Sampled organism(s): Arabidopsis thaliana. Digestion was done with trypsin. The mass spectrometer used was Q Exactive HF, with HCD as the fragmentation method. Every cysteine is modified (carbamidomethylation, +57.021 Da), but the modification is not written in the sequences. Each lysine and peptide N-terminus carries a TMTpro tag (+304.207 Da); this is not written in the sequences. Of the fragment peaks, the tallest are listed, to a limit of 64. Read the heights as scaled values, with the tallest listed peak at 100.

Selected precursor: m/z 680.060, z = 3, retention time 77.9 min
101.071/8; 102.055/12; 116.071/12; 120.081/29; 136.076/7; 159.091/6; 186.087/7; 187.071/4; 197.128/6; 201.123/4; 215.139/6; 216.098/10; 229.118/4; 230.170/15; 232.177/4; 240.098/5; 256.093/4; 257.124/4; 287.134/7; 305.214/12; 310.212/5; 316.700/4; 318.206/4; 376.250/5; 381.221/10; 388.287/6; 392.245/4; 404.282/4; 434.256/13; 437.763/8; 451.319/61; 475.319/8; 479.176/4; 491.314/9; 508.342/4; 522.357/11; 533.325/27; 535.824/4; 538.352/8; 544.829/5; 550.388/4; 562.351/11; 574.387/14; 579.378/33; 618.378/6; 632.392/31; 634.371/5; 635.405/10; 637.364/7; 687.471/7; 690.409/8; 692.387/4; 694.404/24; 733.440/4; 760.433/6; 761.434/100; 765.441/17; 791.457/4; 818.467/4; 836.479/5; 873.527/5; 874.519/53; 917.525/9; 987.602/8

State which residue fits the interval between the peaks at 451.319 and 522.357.
The gap equals 71.038 and corresponds to alanine (A), which has a residue mass of 71.037.

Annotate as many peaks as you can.
  451.319 y1
  522.357 y2
  579.378 y3
  694.404 y4
  765.441 y5
  836.479 y6
  434.256 b1
  533.325 b2
  632.392 b3
  761.434 b4
  874.519 b5
  987.602 b6
  562.351 y3-NH3
  818.467 y6-H2O
  733.440 a4
  186.087 internal NA
  187.071 internal AD
  197.128 internal LT-H2O
  201.123 internal VE-CO
  215.139 internal LT
  216.098 internal TN
  229.118 internal VE
  257.124 internal NAA
  287.134 internal TNA
  102.055 Imm-E
  305.214 tag ion

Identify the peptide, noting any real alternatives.
EVVELLTNAADGAK - very strong, 99%